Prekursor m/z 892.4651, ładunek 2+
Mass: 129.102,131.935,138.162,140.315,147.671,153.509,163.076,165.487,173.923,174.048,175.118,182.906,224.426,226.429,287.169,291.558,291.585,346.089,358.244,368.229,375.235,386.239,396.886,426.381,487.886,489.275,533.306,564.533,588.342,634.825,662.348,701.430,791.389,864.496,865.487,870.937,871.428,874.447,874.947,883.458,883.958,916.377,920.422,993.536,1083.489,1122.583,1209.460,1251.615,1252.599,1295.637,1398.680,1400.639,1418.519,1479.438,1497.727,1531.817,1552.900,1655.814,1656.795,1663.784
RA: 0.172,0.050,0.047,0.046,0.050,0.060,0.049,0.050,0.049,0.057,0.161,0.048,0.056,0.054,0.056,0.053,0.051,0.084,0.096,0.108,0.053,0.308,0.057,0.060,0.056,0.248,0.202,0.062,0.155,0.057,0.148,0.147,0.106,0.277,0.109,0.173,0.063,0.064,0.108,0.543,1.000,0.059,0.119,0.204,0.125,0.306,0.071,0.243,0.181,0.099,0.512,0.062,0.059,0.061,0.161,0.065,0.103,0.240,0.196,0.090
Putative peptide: KGTVFEEEYLVNSLR [almost certain]
Calculated mass: 1782.9152 Da | Organism: Schizosaccharomyces pombe | Stretches of unproven order: G2-T3, S13-L14
Matched peaks: 175.118 is y1, 287.169 is b3, 358.244 is a4, 368.229 is b4-H2O, 375.235 is y3, 386.239 is b4, 489.275 is y4, 533.306 is b5, 588.342 is y5, 662.348 is b6, 701.430 is y6, 791.389 is b7, 864.496 is y7, 883.458 is precursor-H2O++, 883.958 is precursor-NH3++, 920.422 is b8, 993.536 is y8, 1083.489 is b9, 1122.583 is y9, 1251.615 is y10, 1295.637 is b11, 1398.680 is y11, 1497.727 is y12, 1655.814 is y14

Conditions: In terms of species, the sample is from Schizosaccharomyces pombe. The study asks which proteins associate with the essential fission yeast G-patch protein Cwf28, to place it within the spliceosome. Native Cwf28-containing complexes were isolated by tandem affinity purification from a TAP-tagged strain and identified by LC-MS/MS. Two biological replicates were each measured in technical duplicate, with no control pulldown. The sample: strain: h- cwf28-TAP::KanMX4; genotype: Cwf28 C-terminally TAP-tagged; material: tandem affinity purification eluate from cells; treatment: bait: Cwf28-TAP; medium: YE + 5S, 32 °C; extract: tandem affinity purification, tryptic digest. Digestion protease: trypsin. Acquisition details: instrument LTQ Orbitrap Elite, fragmentation HCD.